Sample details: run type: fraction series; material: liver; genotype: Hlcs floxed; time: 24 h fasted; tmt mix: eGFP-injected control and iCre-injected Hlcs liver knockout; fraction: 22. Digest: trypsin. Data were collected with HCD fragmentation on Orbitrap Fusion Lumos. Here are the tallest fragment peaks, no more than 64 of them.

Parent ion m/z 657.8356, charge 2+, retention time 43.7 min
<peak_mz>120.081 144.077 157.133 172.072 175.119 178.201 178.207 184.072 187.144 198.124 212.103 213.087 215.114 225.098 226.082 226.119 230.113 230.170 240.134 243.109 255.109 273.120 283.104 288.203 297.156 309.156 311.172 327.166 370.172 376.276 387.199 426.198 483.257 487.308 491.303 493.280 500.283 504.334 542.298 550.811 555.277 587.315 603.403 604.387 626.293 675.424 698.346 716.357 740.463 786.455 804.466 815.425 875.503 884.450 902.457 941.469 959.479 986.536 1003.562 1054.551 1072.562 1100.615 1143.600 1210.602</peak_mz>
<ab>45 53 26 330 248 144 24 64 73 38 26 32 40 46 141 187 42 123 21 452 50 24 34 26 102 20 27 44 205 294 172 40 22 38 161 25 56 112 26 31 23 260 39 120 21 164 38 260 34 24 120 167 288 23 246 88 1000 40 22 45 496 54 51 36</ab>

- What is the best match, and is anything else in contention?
  #1 NGALGSVESLPDR	firm

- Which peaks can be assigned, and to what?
  175.119 y1; 387.199 y3; 500.283 y4; 587.315 y5; 716.357 y6; 815.425 y7; 902.457 y8; 959.479 y9; 1072.562 y10; 1143.600 y11; 172.072 b2; 243.109 b3; 273.120 y2-NH3; 370.172 y3-NH3; 483.257 y4-NH3; 698.346 y6-H2O; 884.450 y8-H2O; 941.469 y9-H2O; 1054.551 y10-H2O; 225.098 b3-H2O; 226.082 b3-NH3; 144.077 a2; 215.114 a3; 213.087 int(PD)

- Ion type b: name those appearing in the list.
  b2 and b3.

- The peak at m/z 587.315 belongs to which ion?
  That peak, m/z 587.315, is y5: the last 5 residues (SLPDR), charge 1+.

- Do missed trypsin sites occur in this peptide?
  Missed cleavages: none.